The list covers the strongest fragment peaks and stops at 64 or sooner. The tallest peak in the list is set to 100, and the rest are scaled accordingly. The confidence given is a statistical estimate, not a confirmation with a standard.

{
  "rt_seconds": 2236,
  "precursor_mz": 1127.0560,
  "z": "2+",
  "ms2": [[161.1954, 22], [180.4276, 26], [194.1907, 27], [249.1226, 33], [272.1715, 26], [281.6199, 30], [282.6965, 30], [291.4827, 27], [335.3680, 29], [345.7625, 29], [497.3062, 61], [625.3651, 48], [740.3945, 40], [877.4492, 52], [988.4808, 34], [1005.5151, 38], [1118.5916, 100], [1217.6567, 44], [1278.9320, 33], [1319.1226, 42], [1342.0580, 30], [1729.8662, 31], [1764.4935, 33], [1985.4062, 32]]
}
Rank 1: GVFTSNDDSLVLQHDAGPPGVK
Confidence in the match: 90%
Precursor mass error: -4.4 ppm
Intensity explained: 50%
Bond coverage: 7 of 21
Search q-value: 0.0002
Protein: RagB/SusD domain protein (Fjoh_2712, A5FGD1)
Position in protein: 238-259
Explained peaks: internal FT at 249.1226 | y5 at 497.3062 | y7 at 625.3651 | y8 at 740.3945 | y9 at 877.4492 | y10-NH3 at 988.4808 | y10 at 1005.5151 | y11 at 1118.5916 | y12 at 1217.6567

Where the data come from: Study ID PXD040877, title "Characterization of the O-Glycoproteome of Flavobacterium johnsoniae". Biological source: Flavobacterium johnsoniae UW101. Conditions of this sample: strain: UW101; extract: SDS-PAGE gel bands, trypsin digest. enzyme=trypsin. Note that the instrument was Orbitrap Fusion Lumos.